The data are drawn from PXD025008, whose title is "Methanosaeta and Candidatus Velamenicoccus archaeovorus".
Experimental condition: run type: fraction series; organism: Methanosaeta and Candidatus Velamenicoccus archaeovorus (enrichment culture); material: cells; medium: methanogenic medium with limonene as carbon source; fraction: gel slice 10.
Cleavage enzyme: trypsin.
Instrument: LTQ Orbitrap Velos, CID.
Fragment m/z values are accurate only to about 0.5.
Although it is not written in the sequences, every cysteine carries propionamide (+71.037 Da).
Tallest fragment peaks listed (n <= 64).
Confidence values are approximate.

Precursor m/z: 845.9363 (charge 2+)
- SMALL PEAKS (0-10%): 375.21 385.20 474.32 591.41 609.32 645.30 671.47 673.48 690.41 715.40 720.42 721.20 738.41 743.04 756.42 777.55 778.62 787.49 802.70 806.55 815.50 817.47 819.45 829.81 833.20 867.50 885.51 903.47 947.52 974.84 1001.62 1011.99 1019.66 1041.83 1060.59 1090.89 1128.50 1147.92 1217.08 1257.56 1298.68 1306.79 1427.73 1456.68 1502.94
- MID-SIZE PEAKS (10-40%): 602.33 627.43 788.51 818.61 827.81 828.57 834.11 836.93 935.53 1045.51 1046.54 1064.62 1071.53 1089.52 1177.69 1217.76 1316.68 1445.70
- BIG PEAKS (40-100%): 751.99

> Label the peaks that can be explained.
375.21 (y3); 474.32 (y4); 602.33 (y5); 788.51 (y6); 935.53 (y7); 1064.62 (y8); 1177.69 (y9); 1306.79 (y10); 1502.94 (y12); 751.99 (y12++); 802.70 (y13++); 385.20 (b4); 627.43 (b6); 756.42 (b7); 903.47 (b8); 1089.52 (b9); 1217.76 (b10); 1316.68 (b11); 1445.70 (b12); 787.49 (b13++); 743.04 (y12-H2O++); 609.32 (b6-H2O); 738.41 (b7-H2O); 885.51 (b8-H2O); 1071.53 (b9-H2O); 1298.68 (b11-H2O); 1427.73 (b12-H2O); 836.93 (parent-H2O++)

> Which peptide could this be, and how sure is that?
STPVELEFWQVEKV
Confidence: 0.99

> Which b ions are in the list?
b4, b6, b7, b8, b9, b10, b11, b12 and b13.

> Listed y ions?
y3, y4, y5, y6, y7, y8, y9, y10, y12 and y13.

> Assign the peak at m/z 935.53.
m/z 935.53 represents y7, namely the last 7 residues (FWQVEKV), charge 1+.